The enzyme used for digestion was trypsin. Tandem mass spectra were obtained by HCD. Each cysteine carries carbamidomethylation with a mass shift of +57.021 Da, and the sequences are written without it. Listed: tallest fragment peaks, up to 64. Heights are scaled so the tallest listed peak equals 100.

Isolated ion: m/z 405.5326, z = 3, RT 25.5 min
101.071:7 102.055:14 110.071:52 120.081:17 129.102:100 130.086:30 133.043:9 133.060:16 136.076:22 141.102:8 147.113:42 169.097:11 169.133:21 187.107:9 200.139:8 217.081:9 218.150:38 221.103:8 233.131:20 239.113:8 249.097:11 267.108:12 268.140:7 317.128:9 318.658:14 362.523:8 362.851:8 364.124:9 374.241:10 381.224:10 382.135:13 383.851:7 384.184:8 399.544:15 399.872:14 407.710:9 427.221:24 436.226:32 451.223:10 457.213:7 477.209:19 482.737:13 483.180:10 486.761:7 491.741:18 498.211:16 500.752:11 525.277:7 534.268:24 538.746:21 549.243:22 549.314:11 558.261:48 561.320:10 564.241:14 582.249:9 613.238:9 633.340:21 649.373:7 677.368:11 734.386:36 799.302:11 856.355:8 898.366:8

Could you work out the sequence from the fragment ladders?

The uncharged mass of the precursor at m/z 405.5326 (3+) is 1213.576 Da.

We read the y series from the C-terminus, starting from water plus a proton (19.018):
y1 147.113: +128.095 = K
y2 218.150: +71.037 = A
y(n) 374.241: +156.091 = perhaps R, or G + V (order unknown)
y(n) 534.268: +160.027 = C(+57.02)
y(n) 633.340: +99.072 = V
y(n) 734.386: +101.046 = T
The whole peptide (MH+) lies 480.20 above the last y ion, matching a gap that this step does not resolve

Reading the b ions from the N-terminus, with a proton (1.007) as the start:
b(n) 582.249: +581.242 = a gap that this step does not resolve
b(n) 898.366: +316.117 = perhaps C(+57.02) + R (order unknown)
Gap between the last b ion and the whole peptide (MH+, less water): 298.21 = a gap that this step does not resolve

Between the cleavages of b 898.366 and y 374.241, by the precursor mass: 57.02 = G
Between the cleavages of b 898.366 and y 218.150, by the precursor mass: 99.07 = V

These singly charged ions give only part of the sequence: {480.20}TVCGVAK.

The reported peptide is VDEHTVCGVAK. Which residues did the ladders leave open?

480.20 Da is VDEH, whose residues add up to 480.197.
Whole peptide: calculated 1213.576 Da, measured 1213.576.

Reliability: 99%
Peak annotations: y(1) at 147.11 | y(2) at 218.15 | y(4) at 374.24 | y(5) at 534.27 | y(6) at 633.34 | y(7) at 734.39 | y(8)(2+) at 436.23 | y(9)(2+) at 500.75 | y(10)(2+) at 558.26 | b(5) at 582.25 | b(8) at 898.37 | y(1)-H2O at 129.10 | y(1)-NH3 at 130.09 | y(2)-H2O at 200.14 | y(8)-H2O(2+) at 427.22 | y(9)-H2O(2+) at 491.74 | b(5)-H2O at 564.24 | a(2) at 187.11 | internal HT-H2O at 221.10 | internal HT at 239.11 | internal EH-H2O at 249.10 | internal EH at 267.11 | internal VCG at 317.13 | internal DEH-H2O at 364.12 | internal DEH at 382.14 | internal DEHT at 483.18 | internal HTVC at 498.21 | immonium E at 102.06 | immonium H at 110.07 | immonium C(cam) at 133.04